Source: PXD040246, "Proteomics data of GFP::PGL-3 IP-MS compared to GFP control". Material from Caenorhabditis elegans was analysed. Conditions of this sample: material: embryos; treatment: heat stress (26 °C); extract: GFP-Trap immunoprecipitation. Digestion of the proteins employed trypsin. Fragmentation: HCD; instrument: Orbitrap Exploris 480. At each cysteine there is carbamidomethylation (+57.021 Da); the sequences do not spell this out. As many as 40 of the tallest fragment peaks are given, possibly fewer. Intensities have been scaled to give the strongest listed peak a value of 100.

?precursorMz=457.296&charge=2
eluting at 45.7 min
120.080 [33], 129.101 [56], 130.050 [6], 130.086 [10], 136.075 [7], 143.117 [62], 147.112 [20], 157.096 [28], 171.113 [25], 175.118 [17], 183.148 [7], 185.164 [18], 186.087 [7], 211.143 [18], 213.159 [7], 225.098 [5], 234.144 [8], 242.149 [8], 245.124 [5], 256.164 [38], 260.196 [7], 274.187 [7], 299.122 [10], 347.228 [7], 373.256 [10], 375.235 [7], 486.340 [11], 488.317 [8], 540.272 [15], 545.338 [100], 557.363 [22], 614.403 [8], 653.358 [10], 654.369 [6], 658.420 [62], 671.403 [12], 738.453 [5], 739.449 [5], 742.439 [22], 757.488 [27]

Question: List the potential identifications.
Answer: GVVLGLLSR (99%)

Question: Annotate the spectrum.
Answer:
| m/z | ion |
|---|---|
| 129.101 | a2+ |
| 143.117 | int(LG-CO) |
| 157.096 | b2+ |
| 171.113 | int(LG) |
| 175.118 | y1+ |
| 185.164 | int(VL-CO) |
| 213.159 | int(VL) |
| 245.124 | y2-NH3+ |
| 256.164 | b3+ |
| 375.235 | y3+ |
| 488.317 | y4+ |
| 545.338 | y5+ |
| 658.420 | y6+ |
| 757.488 | y7+ |

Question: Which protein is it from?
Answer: Leucine-rich PPR motif-containing protein, mitochondrial (mma-1, Q17974), residues 157 to 165.

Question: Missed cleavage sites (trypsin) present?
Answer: The peptide contains none.